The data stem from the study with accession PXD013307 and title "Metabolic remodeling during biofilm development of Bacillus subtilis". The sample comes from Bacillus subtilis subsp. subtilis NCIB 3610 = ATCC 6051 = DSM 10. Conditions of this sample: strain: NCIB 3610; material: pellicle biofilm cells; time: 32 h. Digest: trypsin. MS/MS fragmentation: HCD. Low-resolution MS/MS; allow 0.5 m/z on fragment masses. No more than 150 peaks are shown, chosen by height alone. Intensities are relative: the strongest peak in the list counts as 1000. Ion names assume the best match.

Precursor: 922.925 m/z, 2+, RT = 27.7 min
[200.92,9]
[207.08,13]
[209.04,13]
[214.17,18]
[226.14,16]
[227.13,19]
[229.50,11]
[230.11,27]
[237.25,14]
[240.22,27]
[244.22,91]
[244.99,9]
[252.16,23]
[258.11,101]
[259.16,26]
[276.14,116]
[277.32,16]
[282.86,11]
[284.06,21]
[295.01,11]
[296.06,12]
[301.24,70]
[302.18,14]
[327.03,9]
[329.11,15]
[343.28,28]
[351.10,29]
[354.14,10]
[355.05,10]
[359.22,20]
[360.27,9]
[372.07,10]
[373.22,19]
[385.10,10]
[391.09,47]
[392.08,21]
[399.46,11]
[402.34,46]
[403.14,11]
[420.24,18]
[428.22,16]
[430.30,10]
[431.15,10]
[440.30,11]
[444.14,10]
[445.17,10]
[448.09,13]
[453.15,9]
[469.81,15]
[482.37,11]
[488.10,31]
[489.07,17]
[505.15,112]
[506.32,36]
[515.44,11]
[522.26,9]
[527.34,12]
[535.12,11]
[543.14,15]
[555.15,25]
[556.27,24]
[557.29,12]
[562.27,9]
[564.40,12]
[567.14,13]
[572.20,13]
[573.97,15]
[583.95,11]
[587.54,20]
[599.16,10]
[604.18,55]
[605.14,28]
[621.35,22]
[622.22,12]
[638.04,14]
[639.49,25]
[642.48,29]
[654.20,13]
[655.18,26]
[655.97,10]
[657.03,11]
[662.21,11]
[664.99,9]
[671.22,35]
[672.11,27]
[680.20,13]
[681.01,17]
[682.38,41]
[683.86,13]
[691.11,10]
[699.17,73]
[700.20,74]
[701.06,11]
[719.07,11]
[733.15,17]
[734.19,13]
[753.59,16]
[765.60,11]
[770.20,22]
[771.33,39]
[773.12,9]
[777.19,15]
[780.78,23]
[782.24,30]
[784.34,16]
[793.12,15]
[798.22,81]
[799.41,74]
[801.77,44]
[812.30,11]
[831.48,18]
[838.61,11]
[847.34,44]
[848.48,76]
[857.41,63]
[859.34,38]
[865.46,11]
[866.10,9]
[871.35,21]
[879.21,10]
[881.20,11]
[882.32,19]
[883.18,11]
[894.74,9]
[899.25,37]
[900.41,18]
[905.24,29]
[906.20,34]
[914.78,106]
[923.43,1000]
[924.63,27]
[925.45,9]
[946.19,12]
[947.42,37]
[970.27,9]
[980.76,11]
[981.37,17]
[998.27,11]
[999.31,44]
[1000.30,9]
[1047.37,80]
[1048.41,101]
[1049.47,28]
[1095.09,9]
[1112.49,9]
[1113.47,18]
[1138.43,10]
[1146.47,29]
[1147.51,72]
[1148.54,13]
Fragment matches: 276.14 (y2); 391.09 (y3); 505.15 (y4); 604.18 (y5); 847.34 (y7); 1047.37 (y9); 1146.47 (y10); 801.77 (y14++); 448.09 (b4); 562.27 (b5); 699.17 (b6); 798.22 (b7); 899.25 (b8); 1112.49 (b10); 488.10 (y4-NH3); 284.06 (b3-NH3); 431.15 (b4-NH3); 882.32 (b8-NH3); 981.37 (b9-NH3); 671.22 (a6); 506.32 (y4 isotope); 605.14 (y5 isotope); 883.18 (b8-NH3 isotope); 900.41 (b8 isotope)
Candidate: DQGFNHVTVNEVNDEK
Conf.: 99%
Monoisotopic mass: 1843.8337 Da | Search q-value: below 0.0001 | Taxon: Bacillus subtilis | Precursor neutral mass: 1843.835 Da